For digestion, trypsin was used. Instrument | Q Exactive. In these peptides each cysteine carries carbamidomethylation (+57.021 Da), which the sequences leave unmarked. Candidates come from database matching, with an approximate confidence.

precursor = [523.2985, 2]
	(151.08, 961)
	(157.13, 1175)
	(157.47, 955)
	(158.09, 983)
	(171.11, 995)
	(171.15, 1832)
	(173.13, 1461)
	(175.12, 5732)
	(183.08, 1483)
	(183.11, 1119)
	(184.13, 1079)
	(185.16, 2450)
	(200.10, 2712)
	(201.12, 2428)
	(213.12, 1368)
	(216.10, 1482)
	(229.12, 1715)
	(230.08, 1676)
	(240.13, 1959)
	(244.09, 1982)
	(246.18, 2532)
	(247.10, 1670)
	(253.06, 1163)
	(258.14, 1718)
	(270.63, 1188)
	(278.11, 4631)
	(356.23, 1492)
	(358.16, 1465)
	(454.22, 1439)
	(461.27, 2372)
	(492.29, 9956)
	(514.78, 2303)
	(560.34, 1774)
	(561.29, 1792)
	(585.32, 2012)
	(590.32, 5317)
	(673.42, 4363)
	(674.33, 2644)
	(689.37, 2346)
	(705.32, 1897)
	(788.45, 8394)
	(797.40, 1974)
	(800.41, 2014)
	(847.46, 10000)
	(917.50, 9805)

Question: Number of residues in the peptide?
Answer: The peptide is 9 residues long.

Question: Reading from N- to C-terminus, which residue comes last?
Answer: It is lysine (K).

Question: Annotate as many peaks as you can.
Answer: 246.18 -> y2, 461.27 -> y4, 560.34 -> y5, 673.42 -> y6, 788.45 -> y7, 917.50 -> y8, 258.14 -> b2, 585.32 -> b5, 800.41 -> b7, 356.23 -> y3-H2O, 240.13 -> b2-H2O, 514.78 -> parent-NH3^2+, 358.16 -> int. EDL

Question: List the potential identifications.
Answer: KEDLVSQVK
Assignment confidence: 99%